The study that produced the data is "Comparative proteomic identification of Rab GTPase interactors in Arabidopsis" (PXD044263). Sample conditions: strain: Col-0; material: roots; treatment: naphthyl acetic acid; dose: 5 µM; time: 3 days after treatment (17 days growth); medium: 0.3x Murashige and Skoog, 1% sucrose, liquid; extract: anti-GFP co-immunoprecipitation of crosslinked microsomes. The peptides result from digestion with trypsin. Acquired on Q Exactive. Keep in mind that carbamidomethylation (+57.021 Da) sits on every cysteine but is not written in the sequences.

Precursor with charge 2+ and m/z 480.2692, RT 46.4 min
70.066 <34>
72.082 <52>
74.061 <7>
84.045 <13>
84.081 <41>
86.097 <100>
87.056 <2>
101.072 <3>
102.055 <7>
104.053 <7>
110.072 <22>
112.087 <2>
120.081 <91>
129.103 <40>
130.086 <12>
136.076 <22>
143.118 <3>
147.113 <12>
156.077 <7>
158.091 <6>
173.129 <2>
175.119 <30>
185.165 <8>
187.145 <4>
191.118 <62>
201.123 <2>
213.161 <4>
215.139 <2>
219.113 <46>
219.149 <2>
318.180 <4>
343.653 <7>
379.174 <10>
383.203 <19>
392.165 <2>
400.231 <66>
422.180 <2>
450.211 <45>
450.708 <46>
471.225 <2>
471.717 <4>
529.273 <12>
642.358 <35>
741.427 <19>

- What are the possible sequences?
  AFVLEPGAR
Estimated probability: 0.99

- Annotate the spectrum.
  P immonium 70.066, V immonium 72.082, E-H2O immonium 84.045, L/I immonium 86.097, E immonium 102.055, R-NH3 immonium 112.087, F immonium 120.081, y1-NH3 158.091, y1 175.119, int(VL-CO) 185.165, a2 191.118, int(VL) 213.161, b2 219.113, b3 318.180, y4-NH3 383.203, y4 400.231, y5 529.273, y6 642.358, y7 741.427

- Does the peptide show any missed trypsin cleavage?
  None present.